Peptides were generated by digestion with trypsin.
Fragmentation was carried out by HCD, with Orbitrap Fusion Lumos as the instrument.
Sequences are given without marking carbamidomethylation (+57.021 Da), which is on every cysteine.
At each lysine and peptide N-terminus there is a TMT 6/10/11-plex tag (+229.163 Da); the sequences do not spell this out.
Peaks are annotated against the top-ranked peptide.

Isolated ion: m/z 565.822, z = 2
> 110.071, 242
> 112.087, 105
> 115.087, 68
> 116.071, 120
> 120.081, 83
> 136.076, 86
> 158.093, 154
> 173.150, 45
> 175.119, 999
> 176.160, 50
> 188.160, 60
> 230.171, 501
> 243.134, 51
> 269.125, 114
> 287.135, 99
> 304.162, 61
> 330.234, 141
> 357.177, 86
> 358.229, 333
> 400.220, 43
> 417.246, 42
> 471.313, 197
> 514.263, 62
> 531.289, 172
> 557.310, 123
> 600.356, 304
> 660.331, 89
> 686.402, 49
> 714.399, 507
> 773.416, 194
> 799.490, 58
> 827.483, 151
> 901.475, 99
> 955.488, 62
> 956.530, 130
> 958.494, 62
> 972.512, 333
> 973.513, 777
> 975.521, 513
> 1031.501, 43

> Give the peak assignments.
y1 at 175.119, b4 at 714.399, cleaved tag at 230.171, b1 at 358.229, b3 at 600.356, b2 at 471.313, y6 at 773.416, y4 at 531.289, y1-NH3 at 158.093, b5 at 827.483, a1 at 330.234, b6 at 956.530, precursor-NH3++ at 557.310, imm. R-NH3 at 112.087, y2-NH3 at 287.135, y5 at 660.331, int LEN at 357.177, y4-NH3 at 514.263, y2 at 304.162, a5 at 799.490, int LE at 243.134, a4 at 686.402, y3-NH3 at 400.220, y3 at 417.246

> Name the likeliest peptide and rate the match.
* QLENLER (confident)

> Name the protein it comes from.
histidine kinase (Synpcc7942_2282, Q31KV7), residues 392 to 398; the same sequence is also encoded elsewhere (other genes: 1).

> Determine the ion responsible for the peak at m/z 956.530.
The peak at m/z 956.530 is the ion b6, which here means the first 6 residues (QLENLE), charge 1+.